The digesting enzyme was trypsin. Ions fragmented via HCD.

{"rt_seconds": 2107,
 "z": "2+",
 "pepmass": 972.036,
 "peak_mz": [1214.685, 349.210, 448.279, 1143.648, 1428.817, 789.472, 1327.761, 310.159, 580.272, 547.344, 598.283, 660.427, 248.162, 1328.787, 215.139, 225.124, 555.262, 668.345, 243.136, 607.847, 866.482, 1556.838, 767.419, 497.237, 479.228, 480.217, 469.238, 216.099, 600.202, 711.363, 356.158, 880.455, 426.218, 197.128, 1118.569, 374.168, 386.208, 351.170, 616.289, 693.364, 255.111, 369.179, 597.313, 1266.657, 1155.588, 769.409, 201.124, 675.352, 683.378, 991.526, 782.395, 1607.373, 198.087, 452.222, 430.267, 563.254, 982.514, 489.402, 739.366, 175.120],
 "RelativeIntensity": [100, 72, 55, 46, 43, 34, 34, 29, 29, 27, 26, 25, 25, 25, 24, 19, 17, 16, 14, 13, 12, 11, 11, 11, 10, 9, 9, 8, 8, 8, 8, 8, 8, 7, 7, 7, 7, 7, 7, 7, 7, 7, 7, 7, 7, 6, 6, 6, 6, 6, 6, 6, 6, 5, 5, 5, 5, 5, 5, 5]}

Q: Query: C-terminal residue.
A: K, lysine.

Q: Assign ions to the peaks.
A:
int(SQ-H2O)	198.087
int(VT)	201.124
a2+	215.139
int(SQ)	216.099
b2-H2O+	225.124
b2+	243.136
y2+	248.162
y3+	349.210
b4-H2O+	369.179
int(GSQT)	374.168
int(LGSQ)	386.208
int(AK[+226.0776])	426.218
y4-H2O+	430.267
y4+	448.279
b5-H2O+	497.237
y5+	547.344
int(AK[+226.0776]E)	555.262
int(K[+226.0776]EL)	597.313
b6-H2O+	598.283
y9++	607.847
b6+	616.289
y6+	660.427
int(IAK[+226.0776]E)	668.345
b7-H2O+	711.363
b8-H2O+	782.395
y7+	789.472
y8+	1143.648
y9+	1214.685
y10+	1327.761
y11+	1428.817

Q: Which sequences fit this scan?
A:
- ELGSQTIAK[+226.0776]ELVVTTK, 90%

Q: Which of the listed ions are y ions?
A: y2, y3, y4, y5, y6, y7, y8, y9, y10 and y11.

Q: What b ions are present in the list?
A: b2 and b6.